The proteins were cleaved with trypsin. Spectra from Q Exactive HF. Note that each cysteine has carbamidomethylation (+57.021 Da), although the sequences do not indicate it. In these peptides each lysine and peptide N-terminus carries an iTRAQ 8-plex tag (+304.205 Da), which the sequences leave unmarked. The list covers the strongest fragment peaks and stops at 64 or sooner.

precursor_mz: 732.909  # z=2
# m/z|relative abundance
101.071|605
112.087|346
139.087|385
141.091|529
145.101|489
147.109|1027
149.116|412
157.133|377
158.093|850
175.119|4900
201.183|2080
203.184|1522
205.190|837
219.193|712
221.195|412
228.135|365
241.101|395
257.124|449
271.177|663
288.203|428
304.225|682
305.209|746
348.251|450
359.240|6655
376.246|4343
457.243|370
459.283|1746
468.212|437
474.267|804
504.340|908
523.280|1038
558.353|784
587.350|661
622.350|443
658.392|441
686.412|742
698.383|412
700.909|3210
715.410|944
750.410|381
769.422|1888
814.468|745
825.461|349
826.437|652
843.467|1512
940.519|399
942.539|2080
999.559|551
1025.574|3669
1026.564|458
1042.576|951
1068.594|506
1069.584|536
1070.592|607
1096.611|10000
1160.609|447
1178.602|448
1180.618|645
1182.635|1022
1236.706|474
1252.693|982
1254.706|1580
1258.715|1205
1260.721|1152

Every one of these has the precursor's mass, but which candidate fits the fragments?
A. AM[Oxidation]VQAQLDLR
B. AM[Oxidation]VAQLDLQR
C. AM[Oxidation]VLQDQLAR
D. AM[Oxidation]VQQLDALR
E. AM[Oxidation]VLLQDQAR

D fits best. Per candidate, the matched b and y ions number 9 for A, 6 for B, 7 for C, 12 for D and 6 for E.

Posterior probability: 99%
Peak annotations: 101.071 Q immonium, 112.087 R-NH3 immonium, 158.093 y1-NH3, 175.119 y1, 271.177 y2-NH3, 288.203 y2, 348.251 a1, 359.240 y3, 376.246 b1, 457.243 y4-NH3, 459.283 b2-CH4SO, 474.267 y4, 523.280 b2, 558.353 b3-CH4SO, 587.350 y5, 622.350 b3, 686.412 b4-CH4SO, 698.383 y6-NH3, 700.909 precursor-CH4SO++, 715.410 y6, 750.410 b4, 814.468 b5-CH4SO, 825.461 y7-H2O, 826.437 y7-NH3, 843.467 y7, 942.539 y8, 1025.574 y9-CH4SO, 1042.576 b7-CH4SO